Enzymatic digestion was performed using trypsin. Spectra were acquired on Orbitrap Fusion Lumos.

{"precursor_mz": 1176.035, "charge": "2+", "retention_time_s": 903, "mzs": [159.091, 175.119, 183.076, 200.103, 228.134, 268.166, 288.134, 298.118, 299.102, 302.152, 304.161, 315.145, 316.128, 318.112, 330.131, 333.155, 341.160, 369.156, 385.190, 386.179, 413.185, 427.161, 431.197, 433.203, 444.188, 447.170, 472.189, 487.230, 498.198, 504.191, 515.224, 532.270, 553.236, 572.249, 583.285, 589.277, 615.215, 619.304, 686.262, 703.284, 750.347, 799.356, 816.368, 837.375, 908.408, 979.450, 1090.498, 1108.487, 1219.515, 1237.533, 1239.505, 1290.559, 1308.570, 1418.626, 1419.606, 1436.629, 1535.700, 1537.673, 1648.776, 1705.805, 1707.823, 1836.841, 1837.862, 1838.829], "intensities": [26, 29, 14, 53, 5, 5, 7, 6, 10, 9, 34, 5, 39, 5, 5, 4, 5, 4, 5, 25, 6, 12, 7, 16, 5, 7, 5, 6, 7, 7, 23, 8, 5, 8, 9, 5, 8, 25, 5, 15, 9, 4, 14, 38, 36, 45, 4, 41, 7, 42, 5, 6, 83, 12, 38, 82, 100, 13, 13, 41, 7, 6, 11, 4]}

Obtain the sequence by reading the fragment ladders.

Given a precursor m/z of 1176.035 and a charge of 2+, the neutral mass equals 2350.055 Da.

y ions, from the C-terminus, starting at water plus a proton (19.018):
y1 175.119: +156.101 = R
y2 304.161: +129.042 = E
y3 433.203: +129.042 = E
y4 532.270: +99.067 = V
y5 619.304: +87.034 = S
y6 750.347: +131.043 = M
y7 837.375: +87.028 = S
y8 908.408: +71.033 = A
y9 979.450: +71.042 = A
y10 1108.487: +129.037 = E
y11 1237.533: +129.046 = E
y12 1308.570: +71.037 = A
y13 1436.629: +128.059 = Q
y14 1535.700: +99.071 = V
y15 1648.776: +113.076 = L/I
y16 1705.805: +57.029 = G
y17 1836.841: +131.036 = M
Mass difference, last y ion to MH+: 514.22 = residues left unassigned

Reading the b ions from the N-terminus, with a proton (1.007) as the start:
b2 200.103: +199.096 = possibly A + Q (order not shown)
b3 386.179: +186.076 = W
b4 515.224: +129.045 = E
b6 703.284: +188.060 = possibly G + M, or S + T (order not shown)
b7 816.368: +113.084 = L/I

That gives [gap 199.096]WEMGLVQAEEAASMSVEER; these steps do not settle the rest. Read L as L or I.

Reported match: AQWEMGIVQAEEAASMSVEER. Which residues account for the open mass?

AQ weighs 199.096, for the gap of 199.096.
The whole peptide comes to 2350.057 Da, against 2350.055 measured.

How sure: 99%
Labelled peaks: 1535.700 y14 | 1308.570 y12 | 1436.629 y13 | 200.103 b2 | 979.450 y9 | 1237.533 y11 | 1705.805 y16 | 1108.487 y10 | 316.128 int. WE | 837.375 y7 | 1419.606 y13-NH3 | 908.408 y8 | 304.161 y2 | 175.119 y1 | 159.091 imm W | 619.304 y5 | 386.179 b3 | 515.224 b4 | 433.203 y3 | 703.284 b6 | 816.368 b7 | 183.076 b2-NH3 | 1648.776 y15 | 1418.626 y13-H2O | 750.347 y6 | 302.152 int. MGI | 532.270 y4 | 1219.515 y11-H2O | 447.170 int. WEM | 498.198 b4-NH3 | 431.197 int. EMGI | 504.191 int. WEMG | 288.134 int. WE-CO | 487.230 a4 | 298.118 int. WE-H2O | 1290.559 y12-H2O | 1836.841 y17 | 330.131 int. AEE | 444.188 int. QWE | 686.262 b6-NH3 | 315.145 int. QW | 318.112 int. EMG | 228.134 int. VQ | 369.156 b3-NH3